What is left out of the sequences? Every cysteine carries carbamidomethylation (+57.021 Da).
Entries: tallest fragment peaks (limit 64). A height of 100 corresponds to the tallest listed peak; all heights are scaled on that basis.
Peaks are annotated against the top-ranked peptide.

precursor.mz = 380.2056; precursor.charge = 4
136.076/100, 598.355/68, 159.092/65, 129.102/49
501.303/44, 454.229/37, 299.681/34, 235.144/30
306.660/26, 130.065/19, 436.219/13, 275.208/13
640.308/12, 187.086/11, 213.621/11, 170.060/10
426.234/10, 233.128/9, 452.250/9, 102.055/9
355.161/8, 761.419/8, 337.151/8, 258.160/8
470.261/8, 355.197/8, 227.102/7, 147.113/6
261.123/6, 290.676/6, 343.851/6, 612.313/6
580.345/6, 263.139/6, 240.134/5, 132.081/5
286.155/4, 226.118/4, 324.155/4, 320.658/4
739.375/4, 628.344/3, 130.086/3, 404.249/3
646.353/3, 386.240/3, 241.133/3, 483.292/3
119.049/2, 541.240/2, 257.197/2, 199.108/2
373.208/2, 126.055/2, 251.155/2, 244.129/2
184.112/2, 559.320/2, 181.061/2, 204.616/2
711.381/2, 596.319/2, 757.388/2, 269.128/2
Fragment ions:
| m/z | ion |
|---|---|
| 102.055 | a1 |
| 129.102 | y1-H2O |
| 130.086 | y1-NH3 |
| 136.076 | immonium Y |
| 147.113 | y1 |
| 159.092 | immonium W |
| 199.108 | internal PE-CO |
| 227.102 | internal PE |
| 233.128 | internal YP-CO |
| 235.144 | internal VY-CO |
| 244.129 | internal DK |
| 251.155 | y4++ |
| 257.197 | y2-H2O |
| 258.160 | internal VW-CO |
| 261.123 | internal YP |
| 263.139 | internal VY |
| 275.208 | y2 |
| 286.155 | internal VW |
| 290.676 | y5-H2O++ |
| 299.681 | y5++ |
| 320.658 | b5-H2O++ |
| 324.155 | internal PPE |
| 355.161 | b3-H2O |
| 355.197 | internal PEK |
| 386.240 | y3-H2O |
| 404.249 | y3 |
| 452.250 | internal PPEK |
| 454.229 | b4-H2O |
| 483.292 | y4-H2O |
| 501.303 | y4 |
| 580.345 | y5-H2O |
| 598.355 | y5 |
| 640.308 | b5-H2O |
| 739.375 | b6-H2O |
| 757.388 | b6 |
| 761.419 | y6 |
Peptide matches:
1. EDKVWVYPPEKK, very strong
Modified residues: none; Chemical formula: C72H108N16O20; Intensity explained: 77%; Measured neutral mass: 1516.793 Da; Residues the ladder does not order: E1-V6

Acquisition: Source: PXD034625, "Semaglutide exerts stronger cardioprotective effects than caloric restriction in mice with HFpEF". Source species: Mus musculus. The sample: material: blood plasma. Protease for the digest: trypsin. Fragmentation type: HCD.